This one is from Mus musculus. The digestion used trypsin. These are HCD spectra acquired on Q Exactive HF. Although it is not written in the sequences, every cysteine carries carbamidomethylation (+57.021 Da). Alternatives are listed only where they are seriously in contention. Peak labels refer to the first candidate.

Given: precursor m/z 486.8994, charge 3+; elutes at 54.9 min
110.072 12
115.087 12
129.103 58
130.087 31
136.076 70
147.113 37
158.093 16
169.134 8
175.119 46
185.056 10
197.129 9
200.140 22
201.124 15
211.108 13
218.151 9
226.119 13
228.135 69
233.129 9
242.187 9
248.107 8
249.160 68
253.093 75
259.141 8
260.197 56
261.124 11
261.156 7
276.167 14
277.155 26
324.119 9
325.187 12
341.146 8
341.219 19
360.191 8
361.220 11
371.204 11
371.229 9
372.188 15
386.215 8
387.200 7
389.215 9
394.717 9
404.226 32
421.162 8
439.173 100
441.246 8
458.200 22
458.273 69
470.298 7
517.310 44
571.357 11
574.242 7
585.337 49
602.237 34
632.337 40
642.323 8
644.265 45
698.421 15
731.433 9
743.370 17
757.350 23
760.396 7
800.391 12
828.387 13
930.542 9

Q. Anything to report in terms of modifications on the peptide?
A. The answer is no.

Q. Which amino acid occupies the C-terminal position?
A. Arginine (R).

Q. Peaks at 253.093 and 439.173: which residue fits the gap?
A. Measured gap 186.080 versus residue mass 186.079: a match to tryptophan (W).

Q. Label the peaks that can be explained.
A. 175.12 y1 +R; 276.17 y2 +T; 404.23 y3 +Q; 517.31 y4 +L; 632.34 y5 +D; 760.40 y6 +Q; 253.09 b2 +DH; 439.17 b3 +W; 602.24 b4 +Y; 158.09 y1-NH3; 259.14 y2-NH3; 386.22 y3-H2O; 387.20 y3-NH3; 743.37 y6-NH3; 372.19 y6-NH3++; 421.16 b3-H2O; 341.15 b5-H2O++; 574.24 a4; 110.07 immonium H; 136.08 immonium Y

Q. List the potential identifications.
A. DHWYPQDLQTR
Estimated confidence: very strong, 99%
Other possibilities: n/a

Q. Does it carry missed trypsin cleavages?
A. No missed cleavages.